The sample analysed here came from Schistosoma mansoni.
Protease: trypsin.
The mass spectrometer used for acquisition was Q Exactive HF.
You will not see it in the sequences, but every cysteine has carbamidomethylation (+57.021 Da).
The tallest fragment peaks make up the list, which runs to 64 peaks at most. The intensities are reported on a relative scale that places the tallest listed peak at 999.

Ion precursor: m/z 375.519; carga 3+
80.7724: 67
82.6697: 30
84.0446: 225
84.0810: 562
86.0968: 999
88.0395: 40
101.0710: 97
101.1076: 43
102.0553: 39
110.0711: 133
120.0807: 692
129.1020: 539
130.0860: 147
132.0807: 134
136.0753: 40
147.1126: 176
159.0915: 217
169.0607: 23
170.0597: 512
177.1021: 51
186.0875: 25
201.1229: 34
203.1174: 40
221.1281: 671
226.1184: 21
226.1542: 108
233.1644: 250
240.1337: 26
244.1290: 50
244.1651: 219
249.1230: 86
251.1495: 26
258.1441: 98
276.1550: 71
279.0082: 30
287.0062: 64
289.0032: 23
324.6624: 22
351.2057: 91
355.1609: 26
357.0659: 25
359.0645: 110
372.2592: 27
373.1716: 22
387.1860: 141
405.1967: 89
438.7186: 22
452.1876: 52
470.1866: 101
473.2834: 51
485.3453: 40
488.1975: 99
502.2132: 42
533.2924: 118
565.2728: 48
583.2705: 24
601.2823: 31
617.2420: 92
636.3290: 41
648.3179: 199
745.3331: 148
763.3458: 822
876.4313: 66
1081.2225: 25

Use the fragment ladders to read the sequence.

In neutral form, the 3+ precursor at m/z 375.519 has a mass of 1123.535 Da.

The y series is read from the C-terminus and starts from water plus a proton (19.018):
y1 147.1126: +128.0948 = K
y2 276.1550: +129.0424 = E
y3 405.1967: +129.0417 = E
y4 533.2924: +128.0957 = K
y5 648.3179: +115.0255 = D
y6 763.3458: +115.0279 = D
y7 876.4313: +113.0855 = L/I
The gap from the last y ion to the whole peptide (MH+) is 248.11, which corresponds to a gap, perhaps F + T

Result: {248.11}LDDKEEK, incomplete where a mass is shown. L is written for L/I.

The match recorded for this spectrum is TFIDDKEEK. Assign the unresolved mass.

248.11 = TF (calculated 248.116)
The peptide's calculated mass is 1123.540 Da.

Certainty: 99%
Peak assignments:
E-18 immonium 84.0446
K-17 immonium 84.0810
L/I immonium 86.0968
D immonium 88.0395
K immonium 101.1076
E immonium 102.0553
F immonium 120.0807
y1-18 129.1020
y1-17 130.0860
y1 147.1126
a2 221.1281
int(DK) 244.1290
b2 249.1230
y2-18 258.1441
y2 276.1550
y5^2 324.6624
y6-18^2 373.1716
y3-18 387.1860
y3 405.1967
y7^2 438.7186
int(DDKE) 488.1975
int(DKEE) 502.2132
y4 533.2924
y5 648.3179
y6-18 745.3331
y6 763.3458
y7 876.4313